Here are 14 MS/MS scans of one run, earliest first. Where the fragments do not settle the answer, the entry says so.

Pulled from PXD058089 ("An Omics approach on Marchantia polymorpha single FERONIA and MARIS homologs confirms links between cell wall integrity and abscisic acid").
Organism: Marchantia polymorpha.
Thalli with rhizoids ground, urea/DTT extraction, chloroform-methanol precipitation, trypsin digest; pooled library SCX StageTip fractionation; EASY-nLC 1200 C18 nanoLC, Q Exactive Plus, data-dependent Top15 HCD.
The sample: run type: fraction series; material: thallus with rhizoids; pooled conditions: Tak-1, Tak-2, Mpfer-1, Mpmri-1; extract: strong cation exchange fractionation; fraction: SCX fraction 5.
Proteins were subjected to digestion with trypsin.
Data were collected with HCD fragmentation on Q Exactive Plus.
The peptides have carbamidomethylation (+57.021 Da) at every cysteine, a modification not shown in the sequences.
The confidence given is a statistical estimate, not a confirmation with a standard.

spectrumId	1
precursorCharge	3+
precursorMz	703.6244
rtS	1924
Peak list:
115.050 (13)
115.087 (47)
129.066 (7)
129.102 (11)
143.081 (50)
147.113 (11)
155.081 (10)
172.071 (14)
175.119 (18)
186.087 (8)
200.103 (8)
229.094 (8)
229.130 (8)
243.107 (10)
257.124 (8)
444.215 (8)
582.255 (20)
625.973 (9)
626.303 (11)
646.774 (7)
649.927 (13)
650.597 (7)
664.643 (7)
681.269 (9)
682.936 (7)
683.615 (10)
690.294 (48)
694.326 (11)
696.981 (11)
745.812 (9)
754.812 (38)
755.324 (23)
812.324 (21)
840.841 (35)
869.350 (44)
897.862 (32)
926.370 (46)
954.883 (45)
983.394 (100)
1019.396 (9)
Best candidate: AAGGGGGGDESEAMEEEEGRGR picked at isotope +1, 99%
Cleavages seen: 12 of 21
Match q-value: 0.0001
Peak annotations: 115.050 -> int GG; 115.087 -> a2; 129.066 -> int AG; 143.081 -> b2; 172.071 -> int GGG; 175.119 -> y1; 186.087 -> int AGG; 200.103 -> b3; 229.094 -> int GGGG; 229.130 -> a4; 243.107 -> int AGGG; 257.124 -> b4; 582.255 -> y10++; 646.774 -> y11++; 690.294 -> y12++; 745.812 -> y13-H2O++; 754.812 -> y13++; 812.324 -> y14++; 840.841 -> y15++; 869.350 -> y16++; 897.862 -> y17++; 926.370 -> y18++; 954.883 -> y19++; 983.394 -> y20++

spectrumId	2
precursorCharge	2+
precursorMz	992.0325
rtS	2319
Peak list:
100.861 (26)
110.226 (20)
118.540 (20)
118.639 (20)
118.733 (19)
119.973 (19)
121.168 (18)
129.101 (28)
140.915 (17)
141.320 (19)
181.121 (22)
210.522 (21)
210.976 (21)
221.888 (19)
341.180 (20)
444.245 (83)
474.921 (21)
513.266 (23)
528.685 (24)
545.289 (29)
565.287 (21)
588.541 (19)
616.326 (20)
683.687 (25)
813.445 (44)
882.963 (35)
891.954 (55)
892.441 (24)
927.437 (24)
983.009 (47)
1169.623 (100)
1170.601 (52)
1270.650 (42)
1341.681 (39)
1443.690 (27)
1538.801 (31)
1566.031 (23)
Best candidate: KAPATATATPAATAAAATPAEK picked at isotope +1, 90%
Cleavages seen: 7 of 21
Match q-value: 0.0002
Peak annotations: 129.101 -> y1-H2O; 341.180 -> int APAT; 444.245 -> y4; 513.266 -> int PATATA; 545.289 -> y5; 616.326 -> y6; 813.445 -> b9; 882.963 -> y20-H2O++; 891.954 -> y20++; 983.009 -> precursor-NH3++; 1169.623 -> y13; 1270.650 -> y14; 1341.681 -> y15; 1538.801 -> b18

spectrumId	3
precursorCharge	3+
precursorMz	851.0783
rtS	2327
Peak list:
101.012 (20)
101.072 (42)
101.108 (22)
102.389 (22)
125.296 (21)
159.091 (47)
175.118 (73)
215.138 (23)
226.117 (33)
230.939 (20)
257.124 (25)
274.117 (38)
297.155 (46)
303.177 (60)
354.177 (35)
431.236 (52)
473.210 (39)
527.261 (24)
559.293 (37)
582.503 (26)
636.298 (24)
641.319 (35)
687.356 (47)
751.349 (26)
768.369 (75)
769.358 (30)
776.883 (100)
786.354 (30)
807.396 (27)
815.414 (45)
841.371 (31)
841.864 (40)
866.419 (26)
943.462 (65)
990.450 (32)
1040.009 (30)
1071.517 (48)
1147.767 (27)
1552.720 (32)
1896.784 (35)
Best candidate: WSAQPAQASAPQQQQQQQQQQR picked at isotope +1, 99%
Cleavages seen: 12 of 21
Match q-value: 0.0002
Peak annotations: 101.072 -> immonium Q; 159.091 -> immonium W; 175.118 -> y1; 226.117 -> int QP; 257.124 -> int QQ; 274.117 -> b2; 297.155 -> int AQP; 303.177 -> y2; 354.177 -> int PQQ; 431.236 -> y3; 473.210 -> b4; 559.293 -> y4; 687.356 -> y5; 751.349 -> b7-H2O; 768.369 -> y12-NH3++; 769.358 -> b7; 776.883 -> y12++; 815.414 -> y6; 943.462 -> y7; 1071.517 -> y8

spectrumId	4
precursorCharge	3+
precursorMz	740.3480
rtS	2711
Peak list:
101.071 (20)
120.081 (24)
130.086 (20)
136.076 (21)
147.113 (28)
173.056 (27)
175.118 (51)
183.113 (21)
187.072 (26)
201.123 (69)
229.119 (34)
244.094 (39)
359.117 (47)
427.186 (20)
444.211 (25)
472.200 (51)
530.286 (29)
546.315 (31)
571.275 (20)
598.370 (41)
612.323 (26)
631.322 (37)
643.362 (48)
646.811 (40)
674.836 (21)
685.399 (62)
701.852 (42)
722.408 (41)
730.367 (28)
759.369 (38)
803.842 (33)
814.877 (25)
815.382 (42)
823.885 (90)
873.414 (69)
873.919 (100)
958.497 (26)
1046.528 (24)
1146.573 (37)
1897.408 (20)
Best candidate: GDADLVEN[Deamidated]GAQTSSADSPPTKR picked at isotope +2, 90%
Cleavages seen: 12 of 21
Peak annotations: 101.071 -> immonium Q; 173.056 -> b2; 175.118 -> y1; 187.072 -> int DA; 201.123 -> int DL-CO; 229.119 -> int DL; 244.094 -> b3; 359.117 -> b4; 444.211 -> a5; 472.200 -> b5; 571.275 -> b6; 598.370 -> y5; 685.399 -> y6; 701.852 -> y14++; 759.369 -> y15++; 814.877 -> y16-H2O++; 815.382 -> y16-NH3++; 823.885 -> y16++; 873.414 -> y17++; 873.919 -> y17++ 13C; 958.497 -> y9; 1146.573 -> y11

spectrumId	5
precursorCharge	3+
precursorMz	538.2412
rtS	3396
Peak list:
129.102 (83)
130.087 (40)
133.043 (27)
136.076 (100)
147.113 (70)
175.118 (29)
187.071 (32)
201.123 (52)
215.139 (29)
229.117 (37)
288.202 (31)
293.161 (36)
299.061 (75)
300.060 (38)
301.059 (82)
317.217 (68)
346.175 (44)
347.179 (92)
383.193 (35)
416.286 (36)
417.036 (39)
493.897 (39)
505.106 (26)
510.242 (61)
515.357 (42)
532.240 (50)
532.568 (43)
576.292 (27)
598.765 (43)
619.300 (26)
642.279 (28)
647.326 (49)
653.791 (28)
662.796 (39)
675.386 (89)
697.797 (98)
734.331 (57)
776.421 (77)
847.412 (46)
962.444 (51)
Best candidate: CKQPVVIADCGQLS plus a calcium ion in place of two protons (+37.947 Da), site not determined, 30% or another sequence or form, 70%
Peak annotations: 133.043 -> a1; 201.123 -> y2-H2O; 532.240 -> precursor-H2O+++; 532.568 -> precursor-NH3+++; 697.797 -> b12++

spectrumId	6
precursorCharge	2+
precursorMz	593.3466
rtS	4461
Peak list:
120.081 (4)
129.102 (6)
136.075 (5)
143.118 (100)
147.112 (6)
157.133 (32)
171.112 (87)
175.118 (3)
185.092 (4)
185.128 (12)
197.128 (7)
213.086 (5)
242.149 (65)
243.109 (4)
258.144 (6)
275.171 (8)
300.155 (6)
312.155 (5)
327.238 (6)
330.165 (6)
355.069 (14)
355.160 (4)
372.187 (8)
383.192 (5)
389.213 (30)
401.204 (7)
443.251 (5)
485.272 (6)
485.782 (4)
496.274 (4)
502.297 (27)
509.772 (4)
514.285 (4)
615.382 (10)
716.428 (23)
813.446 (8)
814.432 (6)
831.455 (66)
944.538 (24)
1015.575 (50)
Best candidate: AVAIDTILNQK, 99%
Cleavages seen: 9 of 10
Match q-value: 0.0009
Peak annotations: 129.102 -> y1-H2O; 143.118 -> a2; 147.112 -> y1; 157.133 -> int AI-CO; 171.112 -> b2; 185.128 -> int AI; 242.149 -> b3; 243.109 -> int NQ; 258.144 -> y2-NH3; 275.171 -> y2; 300.155 -> int AID; 312.155 -> int IDT-H2O; 330.165 -> int IDT; 372.187 -> y3-NH3; 389.213 -> y3; 401.204 -> int AIDT; 443.251 -> int IDTI; 485.272 -> y4-NH3; 502.297 -> y4; 615.382 -> y5; 716.428 -> y6; 813.446 -> y7-H2O; 814.432 -> y7-NH3; 831.455 -> y7; 944.538 -> y8; 1015.575 -> y9

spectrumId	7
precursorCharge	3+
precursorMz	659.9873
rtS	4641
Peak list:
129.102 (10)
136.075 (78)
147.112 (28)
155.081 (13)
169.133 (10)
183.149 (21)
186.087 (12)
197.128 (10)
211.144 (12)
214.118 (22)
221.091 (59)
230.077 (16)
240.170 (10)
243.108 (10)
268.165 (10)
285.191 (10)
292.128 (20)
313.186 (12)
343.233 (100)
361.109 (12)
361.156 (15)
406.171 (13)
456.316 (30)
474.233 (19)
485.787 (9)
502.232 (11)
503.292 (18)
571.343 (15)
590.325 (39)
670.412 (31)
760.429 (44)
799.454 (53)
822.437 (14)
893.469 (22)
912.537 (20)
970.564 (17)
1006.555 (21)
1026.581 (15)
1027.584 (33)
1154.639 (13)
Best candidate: NDMACGSTIGPIVASGTGIR picked at isotope +1, 90%
Cleavages seen: 6 of 19
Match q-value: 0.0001
Peak annotations: 230.077 -> b2; 485.787 -> y10++; 503.292 -> y5; 590.325 -> y6; 760.429 -> y8; 970.564 -> y10; 1027.584 -> y11

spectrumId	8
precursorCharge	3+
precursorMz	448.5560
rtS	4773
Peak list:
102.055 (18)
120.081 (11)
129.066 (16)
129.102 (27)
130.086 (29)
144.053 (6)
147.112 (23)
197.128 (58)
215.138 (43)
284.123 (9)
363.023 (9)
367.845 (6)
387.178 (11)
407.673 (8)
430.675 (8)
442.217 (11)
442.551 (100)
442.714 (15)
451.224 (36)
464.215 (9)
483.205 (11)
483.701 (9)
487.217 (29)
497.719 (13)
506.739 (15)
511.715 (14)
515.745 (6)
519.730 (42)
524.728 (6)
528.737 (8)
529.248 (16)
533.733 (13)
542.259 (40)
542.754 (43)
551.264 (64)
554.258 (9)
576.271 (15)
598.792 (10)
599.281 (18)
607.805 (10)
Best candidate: EIAEAFLGNTIK plus a calcium ion in place of two protons (+37.947 Da), site not determined, 20% or KGGADSRGPEADAL, 5% or another sequence or form, 75%
The fragments do not clearly separate these candidates.
Peak annotations under the best match: 102.055 -> a1; 120.081 -> immonium F; 129.102 -> y1-H2O; 130.086 -> y1-NH3; 147.112 -> y1; 215.138 -> a2; 367.845 -> y10+++; 442.551 -> precursor-H2O+++; 506.739 -> y9-H2O++; 515.745 -> y9++; 542.259 -> y10-H2O++; 542.754 -> y10-NH3++; 551.264 -> y10++; 598.792 -> y11-H2O++; 607.805 -> y11++

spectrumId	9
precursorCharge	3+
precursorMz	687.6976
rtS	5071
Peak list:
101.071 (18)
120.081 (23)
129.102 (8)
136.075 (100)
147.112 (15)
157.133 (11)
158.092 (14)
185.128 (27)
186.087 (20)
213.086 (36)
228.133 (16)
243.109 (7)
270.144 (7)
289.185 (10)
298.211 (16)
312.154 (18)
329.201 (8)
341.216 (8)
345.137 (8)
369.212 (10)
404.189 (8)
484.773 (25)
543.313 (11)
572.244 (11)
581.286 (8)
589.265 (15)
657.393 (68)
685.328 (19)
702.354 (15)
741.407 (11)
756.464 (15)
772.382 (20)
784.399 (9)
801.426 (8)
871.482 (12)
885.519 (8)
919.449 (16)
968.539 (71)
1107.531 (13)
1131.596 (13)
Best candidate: NAGFQALVQYPDVPTAVAAK picked at isotope +1, 98%
Cleavages seen: 12 of 19
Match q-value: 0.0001
Peak annotations: 101.071 -> immonium Q; 120.081 -> immonium F; 129.102 -> y1-H2O; 136.075 -> immonium Y; 147.112 -> y1; 157.133 -> int AL-CO; 158.092 -> a2; 185.128 -> int AL; 186.087 -> b2; 213.086 -> int PD; 228.133 -> int VQ; 243.109 -> b3; 270.144 -> int PTA; 289.185 -> y3; 312.154 -> int PDV; 329.201 -> y7++; 341.216 -> int LVQ; 369.212 -> int VPTA; 404.189 -> int AGFQ; 484.773 -> y10++; 543.313 -> y6-NH3; 572.244 -> b6-NH3; 589.265 -> b6; 657.393 -> y7; 685.328 -> b7-NH3; 702.354 -> b7; 756.464 -> y8; 784.399 -> b8-NH3; 801.426 -> b8; 871.482 -> y9; 968.539 -> y10; 1131.596 -> y11

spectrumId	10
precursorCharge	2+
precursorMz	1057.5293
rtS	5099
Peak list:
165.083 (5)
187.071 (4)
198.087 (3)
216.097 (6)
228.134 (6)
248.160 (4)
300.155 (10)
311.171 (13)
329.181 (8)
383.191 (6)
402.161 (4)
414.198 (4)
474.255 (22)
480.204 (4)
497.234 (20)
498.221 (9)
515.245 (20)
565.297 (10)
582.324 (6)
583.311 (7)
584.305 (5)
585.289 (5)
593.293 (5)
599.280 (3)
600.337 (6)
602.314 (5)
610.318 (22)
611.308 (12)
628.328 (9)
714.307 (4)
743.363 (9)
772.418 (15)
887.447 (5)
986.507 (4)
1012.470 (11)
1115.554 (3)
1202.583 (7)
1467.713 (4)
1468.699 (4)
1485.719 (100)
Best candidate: GEINTIPWSEVDGLQPETK picked at isotope +1, 99%
Cleavages seen: 13 of 18
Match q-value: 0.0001
Peak annotations: 187.071 -> b2; 198.087 -> int NT-H2O; 216.097 -> int NT; 228.134 -> int IN; 248.160 -> y2; 300.155 -> b3; 311.171 -> int INT-H2O; 329.181 -> int INT; 414.198 -> b4; 474.255 -> y4; 497.234 -> b5-H2O; 498.221 -> b5-NH3; 515.245 -> b5; 584.305 -> y5-H2O; 585.289 -> y5-NH3; 599.280 -> int PWSEV; 600.337 -> a6; 602.314 -> y5; 610.318 -> b6-H2O; 611.308 -> b6-NH3; 628.328 -> b6; 714.307 -> int PWSEVD; 743.363 -> y13++; 772.418 -> y7; 887.447 -> y8; 986.507 -> y9; 1115.554 -> y10; 1202.583 -> y11; 1467.713 -> y13-H2O; 1468.699 -> y13-NH3; 1485.719 -> y13

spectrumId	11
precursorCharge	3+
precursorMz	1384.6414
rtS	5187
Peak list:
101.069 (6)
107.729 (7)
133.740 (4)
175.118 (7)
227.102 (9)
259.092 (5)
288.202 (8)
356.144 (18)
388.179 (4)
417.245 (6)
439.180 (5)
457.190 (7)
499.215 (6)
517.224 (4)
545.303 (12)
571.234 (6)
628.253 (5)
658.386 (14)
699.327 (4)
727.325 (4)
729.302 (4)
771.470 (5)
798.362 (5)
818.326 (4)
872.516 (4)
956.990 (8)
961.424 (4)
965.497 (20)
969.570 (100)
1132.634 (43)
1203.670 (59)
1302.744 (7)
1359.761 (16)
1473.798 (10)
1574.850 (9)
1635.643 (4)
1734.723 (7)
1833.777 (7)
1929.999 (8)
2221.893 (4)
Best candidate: ASQTETEEDEEEKEVVEEEPEETNGVAYPTLLQELR picked at isotope +2, 99%
Cleavages seen: 20 of 35
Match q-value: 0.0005
Peak annotations: 101.069 -> immonium Q; 175.118 -> y1; 227.102 -> int EP; 259.092 -> int EE; 288.202 -> y2; 356.144 -> int EEP; 388.179 -> b4; 417.245 -> y3; 457.190 -> int PEET; 499.215 -> b5-H2O; 517.224 -> b5; 545.303 -> y4; 571.234 -> int PEETN; 628.253 -> int PEETNG; 658.386 -> y5; 729.302 -> b7-H2O; 771.470 -> y6; 818.326 -> b14++; 872.516 -> y7; 956.990 -> y17-NH3++; 965.497 -> y17++; 969.570 -> y8; 1132.634 -> y9; 1203.670 -> y10; 1302.744 -> y11; 1359.761 -> y12; 1473.798 -> y13; 1574.850 -> y14; 1635.643 -> b14; 1734.723 -> b15; 1833.777 -> b16; 1929.999 -> y17

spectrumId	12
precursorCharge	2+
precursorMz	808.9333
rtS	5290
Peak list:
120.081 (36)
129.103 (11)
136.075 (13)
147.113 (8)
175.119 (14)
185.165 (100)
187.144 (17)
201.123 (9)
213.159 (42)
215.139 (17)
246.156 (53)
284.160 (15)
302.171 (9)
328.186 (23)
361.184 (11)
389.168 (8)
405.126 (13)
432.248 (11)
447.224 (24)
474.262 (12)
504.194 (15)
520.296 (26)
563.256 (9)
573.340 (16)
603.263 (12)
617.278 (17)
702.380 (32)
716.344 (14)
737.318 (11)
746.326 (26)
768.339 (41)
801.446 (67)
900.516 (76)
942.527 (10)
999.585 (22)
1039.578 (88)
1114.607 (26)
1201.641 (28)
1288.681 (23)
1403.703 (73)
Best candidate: VIDSSDVVVEVLDAR picked at isotope +1, 99%
Cleavages seen: 13 of 14
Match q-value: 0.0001
Peak annotations: 175.119 -> y1; 185.165 -> a2; 213.159 -> b2; 246.156 -> y2; 328.186 -> b3; 361.184 -> y3; 389.168 -> int SSDV; 405.126 -> int DSSD; 474.262 -> y4; 573.340 -> y5; 617.278 -> b6; 702.380 -> y6; 716.344 -> b7; 801.446 -> y7; 900.516 -> y8; 999.585 -> y9; 1114.607 -> y10; 1201.641 -> y11; 1288.681 -> y12; 1403.703 -> y13

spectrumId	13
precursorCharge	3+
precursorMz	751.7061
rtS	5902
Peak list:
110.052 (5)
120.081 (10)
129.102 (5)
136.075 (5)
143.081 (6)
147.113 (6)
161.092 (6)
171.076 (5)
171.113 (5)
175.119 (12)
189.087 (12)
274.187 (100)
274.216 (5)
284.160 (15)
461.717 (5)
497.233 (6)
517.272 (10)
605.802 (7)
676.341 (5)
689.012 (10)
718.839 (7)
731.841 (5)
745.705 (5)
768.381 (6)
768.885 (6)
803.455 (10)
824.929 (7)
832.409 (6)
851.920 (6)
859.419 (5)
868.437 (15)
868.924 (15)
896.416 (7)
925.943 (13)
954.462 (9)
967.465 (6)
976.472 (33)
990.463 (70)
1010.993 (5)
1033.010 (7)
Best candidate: STLTDSLVAAAGIIAQADAGDVR and a calcium ion in place of two protons (+37.947 Da), position not fixed by the fragments, 40% or another sequence or form, 60%
Peak annotations: 143.081 -> int AA; 161.092 -> a2; 171.076 -> b2-H2O; 171.113 -> int VA; 175.119 -> y1; 189.087 -> b2; 274.187 -> y2; 284.160 -> b3-H2O; 517.272 -> y5; 689.012 -> y21+++; 718.839 -> y15++; 745.705 -> precursor-H2O+++; 768.381 -> y16++; 768.885 -> y16++ 13C; 824.929 -> y17++; 859.419 -> y18-H2O++; 868.437 -> y18++; 925.943 -> y19++; 967.465 -> y20-H2O++; 976.472 -> y20++; 1033.010 -> y21++

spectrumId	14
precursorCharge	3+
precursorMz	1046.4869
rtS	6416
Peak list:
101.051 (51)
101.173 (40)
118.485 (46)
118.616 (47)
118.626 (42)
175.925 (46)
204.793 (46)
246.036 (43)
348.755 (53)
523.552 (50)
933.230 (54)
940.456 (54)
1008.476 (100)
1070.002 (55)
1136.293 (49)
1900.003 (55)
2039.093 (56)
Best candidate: not identified